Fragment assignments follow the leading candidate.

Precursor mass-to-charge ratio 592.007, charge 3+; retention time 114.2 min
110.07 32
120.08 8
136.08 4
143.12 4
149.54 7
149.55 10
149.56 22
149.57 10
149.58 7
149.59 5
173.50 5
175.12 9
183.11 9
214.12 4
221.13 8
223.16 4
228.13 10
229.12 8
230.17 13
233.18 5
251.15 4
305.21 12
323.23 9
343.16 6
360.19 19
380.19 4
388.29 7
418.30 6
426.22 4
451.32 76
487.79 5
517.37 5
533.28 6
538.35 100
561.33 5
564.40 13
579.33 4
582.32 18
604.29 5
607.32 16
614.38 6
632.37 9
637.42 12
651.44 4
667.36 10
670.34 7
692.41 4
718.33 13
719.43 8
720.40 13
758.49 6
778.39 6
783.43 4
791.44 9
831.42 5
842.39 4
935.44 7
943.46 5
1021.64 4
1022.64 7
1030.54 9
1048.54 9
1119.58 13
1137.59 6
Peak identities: 451.32 (y1) | 538.35 (y2) | 637.42 (y3) | 228.13 (b2) | 607.32 (b5) | 720.40 (b6) | 791.44 (b7) | 1137.59 (b11) | 1048.54 (b10-H2O) | 1119.58 (b11-H2O) | 579.33 (a5) | 692.41 (a6) | 223.16 (int(HI-CO)) | 251.15 (int(HI)) | 380.19 (int(LEH)) | 110.07 (imm. H) | 305.21 (whole tag)
Proposed peptide: LNLEHIATSSAVSK(tmtpro)
Probability: 99%
Runners-up: none
Modified residues: a TMTpro tag on K14; Chemical formula: C71[13C]7H133N19[15N]2O25; Calculated mass: 1772.9957 Da; Share of listed intensity explained: 48%; Cleavages seen: 7 of 13; Protein's organism: Mus musculus; Neutral mass: 1772.999 Da; Residues the ladder does not order: L1-N2, L3-H5, T8-A11

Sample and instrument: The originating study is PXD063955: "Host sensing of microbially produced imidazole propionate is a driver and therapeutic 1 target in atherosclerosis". The origin of the sample is Mus musculus. Cleavage enzyme: trypsin. The mass spectrometer used was Orbitrap Fusion, with HCD as the fragmentation method.